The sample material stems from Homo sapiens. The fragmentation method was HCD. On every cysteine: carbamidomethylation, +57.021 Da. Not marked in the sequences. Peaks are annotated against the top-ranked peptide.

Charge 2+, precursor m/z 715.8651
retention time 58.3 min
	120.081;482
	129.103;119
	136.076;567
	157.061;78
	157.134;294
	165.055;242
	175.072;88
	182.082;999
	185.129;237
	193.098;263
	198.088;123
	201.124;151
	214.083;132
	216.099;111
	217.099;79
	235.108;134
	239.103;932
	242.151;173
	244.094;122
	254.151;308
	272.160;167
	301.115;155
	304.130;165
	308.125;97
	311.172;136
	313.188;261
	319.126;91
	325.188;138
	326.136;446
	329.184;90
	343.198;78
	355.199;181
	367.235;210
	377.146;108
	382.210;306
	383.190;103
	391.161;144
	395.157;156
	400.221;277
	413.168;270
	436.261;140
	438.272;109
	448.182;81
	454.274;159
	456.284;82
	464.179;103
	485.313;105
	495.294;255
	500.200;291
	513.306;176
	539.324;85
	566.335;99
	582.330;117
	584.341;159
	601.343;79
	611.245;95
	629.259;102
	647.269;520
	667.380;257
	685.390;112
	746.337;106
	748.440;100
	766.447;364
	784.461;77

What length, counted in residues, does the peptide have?
The peptide has 14 residues.

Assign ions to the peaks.
y1 at 182.082, y2 at 239.103, y3 at 326.136, y4 at 413.168, y5 at 500.200, y6 at 647.269, y7 at 746.337, b2 at 185.129, b3 at 313.188, b4 at 400.221, b5 at 513.306, b6 at 584.341, b7 at 685.390, b8 at 784.461, y3-H2O at 308.125, y4-H2O at 395.157, y6-H2O at 629.259, b4-H2O at 382.210, b4-NH3 at 383.190, b5-H2O at 495.294, b6-H2O at 566.335, b7-H2O at 667.380, b8-H2O at 766.447, a2 at 157.134, a5 at 485.313, internal SS-H2O at 157.061, internal SS at 175.072, internal QS-H2O at 198.088, internal SL at 201.124, internal QS at 216.099, internal FS-H2O at 217.099, internal FS at 235.108, internal LQ at 242.151, internal SLA-H2O at 254.151, internal SLA at 272.160, internal LQS-H2O at 311.172, internal SSSG at 319.126, internal LQS at 329.184, immonium F at 120.081, immonium Y at 136.076

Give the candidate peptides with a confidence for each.
ALQSLATVFSSSGY (0.99)

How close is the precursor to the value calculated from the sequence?
Using the theoretical m/z of 715.8617, one obtains an error of +4.7 ppm.

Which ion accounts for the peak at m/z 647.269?
The ion y6 accounts for m/z 647.269: the last 6 residues (FSSSGY), charge 1+.

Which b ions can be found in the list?
b2, b3, b4, b5, b6, b7 and b8.

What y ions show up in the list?
y1, y2, y3, y4, y5, y6 and y7.